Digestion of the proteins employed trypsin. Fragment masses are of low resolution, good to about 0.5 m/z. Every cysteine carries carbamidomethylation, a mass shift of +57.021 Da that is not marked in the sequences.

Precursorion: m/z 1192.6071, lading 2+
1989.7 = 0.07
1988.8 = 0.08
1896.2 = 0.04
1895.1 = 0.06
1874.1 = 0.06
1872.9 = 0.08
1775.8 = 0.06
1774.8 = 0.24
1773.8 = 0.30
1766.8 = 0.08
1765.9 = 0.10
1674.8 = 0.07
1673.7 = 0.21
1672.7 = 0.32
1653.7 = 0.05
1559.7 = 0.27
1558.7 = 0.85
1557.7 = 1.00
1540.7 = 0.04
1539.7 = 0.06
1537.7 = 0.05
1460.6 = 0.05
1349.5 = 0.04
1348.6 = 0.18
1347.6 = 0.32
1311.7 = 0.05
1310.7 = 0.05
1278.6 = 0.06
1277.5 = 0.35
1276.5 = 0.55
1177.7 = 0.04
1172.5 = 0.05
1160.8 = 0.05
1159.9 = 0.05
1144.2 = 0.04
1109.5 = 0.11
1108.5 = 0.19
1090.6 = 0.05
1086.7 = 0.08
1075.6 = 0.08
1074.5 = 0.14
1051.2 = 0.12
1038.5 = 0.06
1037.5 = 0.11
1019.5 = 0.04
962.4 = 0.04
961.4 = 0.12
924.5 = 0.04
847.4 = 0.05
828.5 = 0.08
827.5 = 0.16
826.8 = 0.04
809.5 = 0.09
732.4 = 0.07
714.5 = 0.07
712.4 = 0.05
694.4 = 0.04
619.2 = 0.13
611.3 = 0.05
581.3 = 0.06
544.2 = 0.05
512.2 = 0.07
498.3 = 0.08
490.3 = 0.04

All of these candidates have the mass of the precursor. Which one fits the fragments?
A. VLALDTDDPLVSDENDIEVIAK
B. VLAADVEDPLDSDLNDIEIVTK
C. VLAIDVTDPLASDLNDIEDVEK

Pick C, VLAIDVTDPLASDLNDIEDVEK.

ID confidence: 0.99
Ion assignments: y4 = 490.3; y5 = 619.2; y6 = 732.4; y7 = 847.4; y8 = 961.4; y9 = 1074.5; y11 = 1276.5; y12 = 1347.6; y13 = 1460.6; y14 = 1557.7; y15 = 1672.7; y16 = 1773.8; y17 = 1872.9; y19++ = 1051.2; y20++ = 1086.7; b5 = 512.2; b6 = 611.3; b7 = 712.4; b8 = 827.5; b9 = 924.5; b10 = 1037.5; b11 = 1108.5; b13 = 1310.7; b15 = 1537.7; b17 = 1765.9; y10-NH3 = 1172.5; y14-H2O = 1539.7; b7-H2O = 694.4; b8-H2O = 809.5; b10-H2O = 1019.5; b11-H2O = 1090.6; b12-H2O = 1177.7; b8 isotope = 828.5; y8 isotope = 962.4; b10 isotope = 1038.5; y9 isotope = 1075.6; b11 isotope = 1109.5; y11 isotope = 1277.5; b13 isotope = 1311.7; y12 isotope = 1348.6; y14 isotope = 1558.7; y15 isotope = 1673.7; b17 isotope = 1766.8; y16 isotope = 1774.8